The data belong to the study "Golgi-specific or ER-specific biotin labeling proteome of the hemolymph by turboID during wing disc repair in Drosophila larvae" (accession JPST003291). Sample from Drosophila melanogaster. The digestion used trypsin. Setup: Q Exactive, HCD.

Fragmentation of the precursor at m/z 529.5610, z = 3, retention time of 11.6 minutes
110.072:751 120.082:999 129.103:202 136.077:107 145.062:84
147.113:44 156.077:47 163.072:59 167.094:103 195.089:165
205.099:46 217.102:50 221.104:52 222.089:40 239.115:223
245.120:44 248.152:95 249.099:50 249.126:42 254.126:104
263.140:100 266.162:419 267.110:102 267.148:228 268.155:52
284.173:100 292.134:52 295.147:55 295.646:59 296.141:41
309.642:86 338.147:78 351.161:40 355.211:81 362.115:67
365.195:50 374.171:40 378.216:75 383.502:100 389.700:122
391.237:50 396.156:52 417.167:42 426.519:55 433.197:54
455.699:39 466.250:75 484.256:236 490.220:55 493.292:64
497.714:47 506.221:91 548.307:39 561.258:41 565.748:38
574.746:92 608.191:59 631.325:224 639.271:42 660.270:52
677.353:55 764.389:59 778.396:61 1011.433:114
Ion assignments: [(110.072, "immonium H"), (120.082, "immonium F"), (136.077, "immonium Y"), (145.062, "y2-H2O"), (163.072, "y2"), (167.094, "internal HG-CO"), (195.089, "internal HG"), (205.099, "internal FG"), (217.102, "b4²⁺"), (221.104, "b2-H2O"), (239.115, "b2"), (249.099, "internal EH-H2O"), (267.110, "internal EH"), (292.134, "y3-H2O"), (296.141, "b3"), (309.642, "b6²⁺"), (351.161, "b7-H2O²⁺"), (396.156, "internal EHE"), (433.197, "b4"), (490.220, "b5"), (506.221, "b9²⁺"), (565.748, "b10-H2O²⁺"), (574.746, "b10²⁺"), (639.271, "b11²⁺"), (1011.433, "b9")]
Proposed peptide: THGHGQTYEHEFGS
How sure: 0.99
Explained intensity: 51% | Cleavages seen: 9 of 13 | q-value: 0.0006 | Source protein: Larval serum protein 1 alpha chain (Lsp1alpha, P11995) | Protein positions: 223-236 | Precursor neutral mass: 1585.661 Da | Specificity: one end was not made by the enzyme | Order taken from the database: T1-H2, T7-E9, G13-S14